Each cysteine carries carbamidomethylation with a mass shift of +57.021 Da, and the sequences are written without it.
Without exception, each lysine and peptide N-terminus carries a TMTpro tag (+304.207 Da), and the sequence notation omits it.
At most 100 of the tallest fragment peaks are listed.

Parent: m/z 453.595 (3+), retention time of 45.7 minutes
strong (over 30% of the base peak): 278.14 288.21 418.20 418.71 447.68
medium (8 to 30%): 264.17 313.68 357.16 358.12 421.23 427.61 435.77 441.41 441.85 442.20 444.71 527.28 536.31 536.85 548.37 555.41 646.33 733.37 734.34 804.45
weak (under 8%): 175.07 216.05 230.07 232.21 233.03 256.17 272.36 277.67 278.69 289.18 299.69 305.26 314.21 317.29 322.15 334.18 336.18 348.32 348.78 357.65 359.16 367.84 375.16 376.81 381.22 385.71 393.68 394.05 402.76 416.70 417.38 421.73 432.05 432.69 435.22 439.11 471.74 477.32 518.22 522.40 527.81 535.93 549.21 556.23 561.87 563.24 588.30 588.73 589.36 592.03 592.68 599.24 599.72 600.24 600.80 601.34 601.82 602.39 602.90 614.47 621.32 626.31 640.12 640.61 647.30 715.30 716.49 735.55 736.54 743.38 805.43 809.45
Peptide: LHASGATELR
Reliability: 99%
Modifications: only the fixed ones
Bond coverage: 8 of 9
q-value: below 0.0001
Stretches of unproven order: T7-E8
Explained peaks:
m/z 447.68: prec-H2O+++
m/z 418.20: b1
m/z 278.14: b2++
m/z 288.21: y2
m/z 733.37: y7
m/z 527.28: b8-H2O++ or a2
m/z 313.68: b3++
m/z 357.16: b4++
m/z 646.33: y6
m/z 536.31: b8++
m/z 555.41: b2
m/z 804.45: y8
m/z 734.34: y7 13C
m/z 421.23: b6++
m/z 518.22: y4
m/z 385.71: b5++
m/z 402.76: y8++
m/z 805.43: y8 13C
m/z 647.30: y6 13C
m/z 589.36: y5
m/z 175.07: y1
m/z 556.23: b2 13C

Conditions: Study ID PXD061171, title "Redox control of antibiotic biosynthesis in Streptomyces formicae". In terms of species, the sample is from Streptomyces formicae. Sample conditions: material: whole-cell biomass; medium: SFM agar; time: 5 days growth. The proteins had been digested by trypsin. Mass spectrometer: Orbitrap Eclipse. Fragmentation method: CID. Fragments were measured at unit resolution, so match them within 0.5 m/z.